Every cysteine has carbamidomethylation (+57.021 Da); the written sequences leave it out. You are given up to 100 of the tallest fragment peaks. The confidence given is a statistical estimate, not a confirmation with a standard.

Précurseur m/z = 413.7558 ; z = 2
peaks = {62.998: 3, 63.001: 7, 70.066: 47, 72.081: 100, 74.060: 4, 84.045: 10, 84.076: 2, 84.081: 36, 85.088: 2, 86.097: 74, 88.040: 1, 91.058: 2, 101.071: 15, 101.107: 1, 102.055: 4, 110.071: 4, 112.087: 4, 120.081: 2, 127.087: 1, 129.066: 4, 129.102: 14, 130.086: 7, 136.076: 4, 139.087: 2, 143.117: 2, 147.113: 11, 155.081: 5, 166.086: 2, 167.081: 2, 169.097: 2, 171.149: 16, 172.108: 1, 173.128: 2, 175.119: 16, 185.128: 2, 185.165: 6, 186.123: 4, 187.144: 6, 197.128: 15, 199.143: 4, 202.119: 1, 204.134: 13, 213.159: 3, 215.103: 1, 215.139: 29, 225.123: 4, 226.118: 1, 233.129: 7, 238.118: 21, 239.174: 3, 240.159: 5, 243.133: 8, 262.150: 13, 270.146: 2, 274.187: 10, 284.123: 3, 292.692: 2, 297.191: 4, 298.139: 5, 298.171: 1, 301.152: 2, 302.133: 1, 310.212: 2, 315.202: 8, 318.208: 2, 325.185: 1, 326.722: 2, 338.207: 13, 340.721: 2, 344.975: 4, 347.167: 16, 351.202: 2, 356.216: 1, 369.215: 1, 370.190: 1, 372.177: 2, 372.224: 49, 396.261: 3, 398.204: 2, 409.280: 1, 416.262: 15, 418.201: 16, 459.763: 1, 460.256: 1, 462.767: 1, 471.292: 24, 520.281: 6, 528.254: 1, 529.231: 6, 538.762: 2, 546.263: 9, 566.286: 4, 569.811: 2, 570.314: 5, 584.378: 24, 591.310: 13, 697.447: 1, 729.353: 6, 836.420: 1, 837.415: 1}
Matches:
  EILVGPAK (0.99)
Mods: none
Molecular formula: C38H67N9O11
Theoretical neutral mass: 825.4960 Da
Error: +1.3 ppm
Share of listed intensity explained: 59%
Backbone bonds with an ion: 5 of 7
Protein: IMP dehydrogenase subunit (guaB, P73853)
Protein positions: 325-332
Measured neutral mass: 825.497 Da
What each peak is:
mz,ion
72.08,immonium V
86.10,immonium L/I
372.22,y4
70.07,immonium P
84.08,immonium K-NH3
215.14,a2
584.38,y6
471.29,y5
129.10,y1-H2O
338.21,b3-H2O
147.11,y1
84.05,immonium E-H2O
315.20,y3
243.13,b2
130.09,y1-NH3
185.17,LV-CO internal
155.08,GP internal
102.06,a1
225.12,b2-H2O
297.19,y3-H2O
213.16,LV internal
292.69,y6^2
169.10,PA internal
340.72,y7-NH3^2
356.22,b3
127.09,GP-CO internal
226.12,GPA internal
325.19,VGPA internal
101.11,immonium K

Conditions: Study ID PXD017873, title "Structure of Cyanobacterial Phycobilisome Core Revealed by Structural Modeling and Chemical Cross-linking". Taxonomy: Synechocystis sp. PCC 6803 substr. GT-S. Sample details: treatment: BS3 chemical cross-linking. Protein cleavage by trypsin. Spectra from Q Exactive HF.